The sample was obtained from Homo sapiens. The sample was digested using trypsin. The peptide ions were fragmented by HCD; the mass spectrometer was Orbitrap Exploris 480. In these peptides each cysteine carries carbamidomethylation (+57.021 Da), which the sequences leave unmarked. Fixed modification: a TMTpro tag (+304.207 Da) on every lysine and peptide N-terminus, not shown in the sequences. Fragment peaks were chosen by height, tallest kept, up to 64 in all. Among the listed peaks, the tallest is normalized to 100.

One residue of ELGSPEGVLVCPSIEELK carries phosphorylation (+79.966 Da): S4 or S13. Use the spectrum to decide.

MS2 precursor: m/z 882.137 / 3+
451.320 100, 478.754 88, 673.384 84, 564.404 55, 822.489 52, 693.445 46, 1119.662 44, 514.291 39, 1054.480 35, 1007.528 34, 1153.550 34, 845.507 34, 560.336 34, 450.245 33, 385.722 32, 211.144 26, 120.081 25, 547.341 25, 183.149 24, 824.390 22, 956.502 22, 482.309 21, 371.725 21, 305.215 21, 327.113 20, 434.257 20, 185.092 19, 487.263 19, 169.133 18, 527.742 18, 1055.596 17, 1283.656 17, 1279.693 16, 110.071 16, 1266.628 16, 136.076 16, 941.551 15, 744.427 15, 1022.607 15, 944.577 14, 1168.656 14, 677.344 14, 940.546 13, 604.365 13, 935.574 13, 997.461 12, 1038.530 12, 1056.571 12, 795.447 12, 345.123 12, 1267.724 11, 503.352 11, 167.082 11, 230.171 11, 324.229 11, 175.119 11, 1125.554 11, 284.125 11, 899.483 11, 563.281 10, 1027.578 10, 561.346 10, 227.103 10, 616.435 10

The site of modification is S4; the peptide is ELGS[+79.9663]PEGVLVCPSIEELK. b7 at 1054.480, y7 at 1119.662 and b8 at 1153.550 can be matched with the modification on S4, but not with it on S13.

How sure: good
Fragment matches:
167.08 → internal PS-H2O
185.09 → internal PS
227.10 → internal PE
284.13 → internal PEG
305.22 → intact tag
327.11 → internal CPS-H2O
345.12 → internal CPS
434.26 → b1
451.32 → y1
547.34 → b2
560.34 → y7(2+)
564.40 → y2
604.37 → b3
673.38 → b4-H3PO4
693.45 → y3
822.49 → y4
899.48 → b6-H3PO4
935.57 → y5
956.50 → b7-H3PO4
997.46 → b6
1022.61 → y6
1054.48 → b7
1119.66 → y7
1125.55 → a8
1153.55 → b8
1168.66 → b9-H3PO4
1266.63 → b9
1267.72 → b10-H3PO4
1279.69 → y8